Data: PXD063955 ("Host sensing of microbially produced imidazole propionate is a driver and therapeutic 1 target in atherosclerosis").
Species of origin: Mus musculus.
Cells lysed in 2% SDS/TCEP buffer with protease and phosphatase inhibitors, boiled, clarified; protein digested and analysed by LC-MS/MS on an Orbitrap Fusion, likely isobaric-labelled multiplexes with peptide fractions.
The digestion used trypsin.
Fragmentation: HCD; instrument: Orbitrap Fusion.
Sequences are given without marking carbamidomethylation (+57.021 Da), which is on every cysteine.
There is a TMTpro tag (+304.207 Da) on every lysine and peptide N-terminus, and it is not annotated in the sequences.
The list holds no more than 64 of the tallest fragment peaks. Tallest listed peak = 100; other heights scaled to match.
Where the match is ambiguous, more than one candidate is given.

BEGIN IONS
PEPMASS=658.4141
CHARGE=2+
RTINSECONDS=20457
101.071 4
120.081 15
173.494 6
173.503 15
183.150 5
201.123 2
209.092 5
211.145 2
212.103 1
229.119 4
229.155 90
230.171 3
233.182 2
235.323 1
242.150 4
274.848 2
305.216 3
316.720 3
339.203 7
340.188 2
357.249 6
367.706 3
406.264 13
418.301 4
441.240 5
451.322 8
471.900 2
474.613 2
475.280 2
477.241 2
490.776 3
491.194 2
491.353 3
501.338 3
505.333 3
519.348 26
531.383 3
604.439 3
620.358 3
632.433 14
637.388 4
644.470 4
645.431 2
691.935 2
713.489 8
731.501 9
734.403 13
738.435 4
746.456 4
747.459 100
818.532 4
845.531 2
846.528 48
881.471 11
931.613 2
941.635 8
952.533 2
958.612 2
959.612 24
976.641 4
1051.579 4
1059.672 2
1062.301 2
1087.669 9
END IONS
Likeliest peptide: TLIDVLQPL
Match probability: 0.99
Elemental formula: C55[13C]7H107N11[15N]2O17 | Theoretical neutral mass: 1314.8083 Da | Share of listed intensity explained: 66% | Cleavages seen: 7 of 8 | Source protein: Tryptophan--tRNA ligase, cytoplasmic (Wars1, P32921) | Residues whose order the peaks leave open: P8-L9
Marked peaks: 229.16 y2 | 406.26 b1 | 519.35 b2 | 632.43 b3 | 747.46 b4 | 846.53 b5 | 959.61 b6 | 1087.67 b7 | 211.15 y2-H2O | 339.20 y3-H2O | 340.19 y3-NH3 | 501.34 b2-H2O | 491.35 a2 | 604.44 a3 | 818.53 a5 | 931.61 a6 | 1059.67 a7 | 201.12 int. ID-CO | 229.12 int. ID | 242.15 int. LQ | 101.07 imm. Q | 305.22 whole tag